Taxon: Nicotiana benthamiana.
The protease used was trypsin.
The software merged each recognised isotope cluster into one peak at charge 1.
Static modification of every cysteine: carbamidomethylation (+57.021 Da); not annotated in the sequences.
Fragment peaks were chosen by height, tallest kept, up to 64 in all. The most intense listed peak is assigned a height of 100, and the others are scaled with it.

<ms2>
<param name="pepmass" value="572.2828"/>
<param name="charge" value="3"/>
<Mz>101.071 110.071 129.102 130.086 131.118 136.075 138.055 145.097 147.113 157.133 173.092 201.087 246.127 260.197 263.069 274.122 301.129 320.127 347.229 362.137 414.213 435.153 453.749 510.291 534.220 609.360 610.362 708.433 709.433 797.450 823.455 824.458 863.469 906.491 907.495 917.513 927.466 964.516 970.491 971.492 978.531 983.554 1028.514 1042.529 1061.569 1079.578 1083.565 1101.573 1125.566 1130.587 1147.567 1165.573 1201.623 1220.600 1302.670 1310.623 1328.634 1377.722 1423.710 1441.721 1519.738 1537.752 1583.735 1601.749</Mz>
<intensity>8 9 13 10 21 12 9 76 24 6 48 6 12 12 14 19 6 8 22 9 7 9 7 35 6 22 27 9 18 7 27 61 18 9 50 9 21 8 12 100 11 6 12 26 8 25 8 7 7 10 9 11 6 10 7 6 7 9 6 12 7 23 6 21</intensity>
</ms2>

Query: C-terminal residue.
Lysine [K].

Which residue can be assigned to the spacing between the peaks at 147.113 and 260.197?
The observed gap, 113.084, agrees with the residue mass of leucine or isoleucine (L/I), 113.084.

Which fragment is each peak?
  147.113 y1+
  1537.752 y12-CH4SO+
  927.466 y7+
  1601.749 y12+
  274.122 b2+
  863.469 y7-CH4SO+
  129.102 y1-H2O+
  246.127 a2+
  260.197 y2+
  1441.721 y11+
  1028.514 y8+
  136.075 immonium Y
  1165.573 y9+
  130.086 y1-NH3+
  110.071 immonium H
  1147.567 y9-H2O+
  1377.722 y11-CH4SO+
  964.516 y8-CH4SO+
  1101.573 y9-CH4SO+
  1328.634 y10+
  1310.623 y10-H2O+
  1583.735 y12-H2O+
  1423.710 y11-H2O+

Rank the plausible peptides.
LCIYHTPM(+15.99)IM(+15.99)YIK (99%)

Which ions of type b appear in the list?
b2.

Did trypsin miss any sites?
Count: 0.